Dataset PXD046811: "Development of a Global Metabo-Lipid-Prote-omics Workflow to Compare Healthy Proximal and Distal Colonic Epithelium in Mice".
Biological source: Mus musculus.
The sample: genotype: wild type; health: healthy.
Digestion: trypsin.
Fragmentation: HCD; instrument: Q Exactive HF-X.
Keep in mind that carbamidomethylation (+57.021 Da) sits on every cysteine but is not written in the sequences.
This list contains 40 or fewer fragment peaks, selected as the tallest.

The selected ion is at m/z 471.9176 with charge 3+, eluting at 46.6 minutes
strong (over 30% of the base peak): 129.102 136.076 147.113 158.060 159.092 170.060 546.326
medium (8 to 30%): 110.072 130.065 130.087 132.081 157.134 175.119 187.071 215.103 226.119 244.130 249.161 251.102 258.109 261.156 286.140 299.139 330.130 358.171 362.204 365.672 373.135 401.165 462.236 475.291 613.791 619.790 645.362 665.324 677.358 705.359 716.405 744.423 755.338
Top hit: YYDKNAIAITNK
Match confidence: 99%
Other possibilities: none close
Molecular formula: C64H100N16O20; Bonds covered: 6 of 11; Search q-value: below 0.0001; Species: Mus musculus; Observed mass: 1412.731 Da; Residues whose order the peaks leave open: Y1-A6
Labelled peaks:
y1-H2O 129.102
y1-NH3 130.087
immonium Y 136.076
y1 147.113
y2-NH3 244.130
y2 261.156
a2 299.139
int(DKN) 358.171
y3 362.204
y4 475.291
y5 546.326
b6 755.338